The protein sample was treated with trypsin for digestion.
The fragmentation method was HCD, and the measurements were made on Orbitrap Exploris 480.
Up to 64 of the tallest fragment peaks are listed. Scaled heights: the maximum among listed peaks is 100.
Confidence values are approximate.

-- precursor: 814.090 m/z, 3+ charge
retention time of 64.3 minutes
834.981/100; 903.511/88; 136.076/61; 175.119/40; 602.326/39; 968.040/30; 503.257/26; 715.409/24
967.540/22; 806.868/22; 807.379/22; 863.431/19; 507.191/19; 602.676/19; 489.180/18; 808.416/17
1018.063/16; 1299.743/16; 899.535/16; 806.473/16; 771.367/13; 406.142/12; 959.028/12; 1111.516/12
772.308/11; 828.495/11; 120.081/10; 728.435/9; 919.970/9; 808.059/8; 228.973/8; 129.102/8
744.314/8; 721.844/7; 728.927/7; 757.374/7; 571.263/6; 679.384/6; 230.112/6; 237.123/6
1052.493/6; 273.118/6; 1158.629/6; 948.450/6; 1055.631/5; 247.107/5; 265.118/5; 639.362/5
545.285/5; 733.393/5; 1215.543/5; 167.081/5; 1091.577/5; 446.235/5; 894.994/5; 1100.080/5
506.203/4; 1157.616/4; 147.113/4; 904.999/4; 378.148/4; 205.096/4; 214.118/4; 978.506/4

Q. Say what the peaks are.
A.
y1 +R 175.119
y4 +GVD 446.235
y5 +G 503.257
y6 +V 602.326
y7 +I 715.409
y8 +L 828.495
y9 +A 899.535
y11 +GV 1055.631
y13 +PF 1299.743
y16^2 +GVR 806.473
y17^2 +G 834.981
y18^2 +H 903.511
y19^2 +Q 967.540
y20^2 +T 1018.063
b3 +[Gln->pyro-Glu]-QMY 406.142
b4 +T 507.191
b6 +QH 772.308
b10^2 571.263
b14^2 771.367
b16^2 +AL 863.431
b17^2 +I 919.970
y2-17 273.118
y18-17^2 894.994
y19-17^2 959.028
b4-18 489.180
a3 378.148
a6 744.314
parent-17^3 808.416
int. FG 205.096
int. GGV 214.118
int. TQ 230.112
int. YT-28 237.123
int. YT-18 247.107
int. YT 265.118
Imm-F 120.081
Imm-Y 136.076
y19^2+i 968.040

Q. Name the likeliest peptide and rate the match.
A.
#1 [Gln->pyro-Glu]-QMYTQHGGVRPFGVALIVGGVDR (confidence 99%)

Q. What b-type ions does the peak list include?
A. b3, b4, b6, b10, b14, b16 and b17.

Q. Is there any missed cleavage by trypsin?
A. Missed cleavages: none.

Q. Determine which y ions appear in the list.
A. y1, y4, y5, y6, y7, y8, y9, y11, y13, y16, y17, y18, y19 and y20.